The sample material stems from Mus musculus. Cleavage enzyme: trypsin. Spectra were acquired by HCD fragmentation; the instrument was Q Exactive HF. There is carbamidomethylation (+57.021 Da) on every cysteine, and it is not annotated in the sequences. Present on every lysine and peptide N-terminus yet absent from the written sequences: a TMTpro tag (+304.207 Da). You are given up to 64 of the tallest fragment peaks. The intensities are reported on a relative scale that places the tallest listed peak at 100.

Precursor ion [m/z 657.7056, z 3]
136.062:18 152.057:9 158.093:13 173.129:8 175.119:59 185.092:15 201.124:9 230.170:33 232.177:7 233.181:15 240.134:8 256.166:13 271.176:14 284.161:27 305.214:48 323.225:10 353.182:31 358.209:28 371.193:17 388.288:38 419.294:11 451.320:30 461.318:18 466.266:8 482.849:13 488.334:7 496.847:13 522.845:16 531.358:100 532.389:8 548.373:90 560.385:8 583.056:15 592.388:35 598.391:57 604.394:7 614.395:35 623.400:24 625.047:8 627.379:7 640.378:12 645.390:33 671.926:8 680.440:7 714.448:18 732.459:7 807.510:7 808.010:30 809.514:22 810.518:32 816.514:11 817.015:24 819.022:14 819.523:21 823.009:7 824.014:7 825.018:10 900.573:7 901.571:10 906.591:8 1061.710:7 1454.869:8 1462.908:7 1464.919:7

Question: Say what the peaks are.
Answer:
- y1, 451.32
- y2, 548.37
- b1, 461.32
- b2, 560.39
- b3^2, 496.85
- y4-H3PO4, 714.45
- b3-NH3^2, 488.33
- b4-H3PO4, 1061.71
- b4-H3PO4^2, 531.36
- a2, 532.39
- precursor-H3PO4^3, 625.05
- cleaved tag, 305.21

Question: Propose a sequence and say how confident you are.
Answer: RVKS(+79.97)PS(+79.97)PK (prob. 0.99)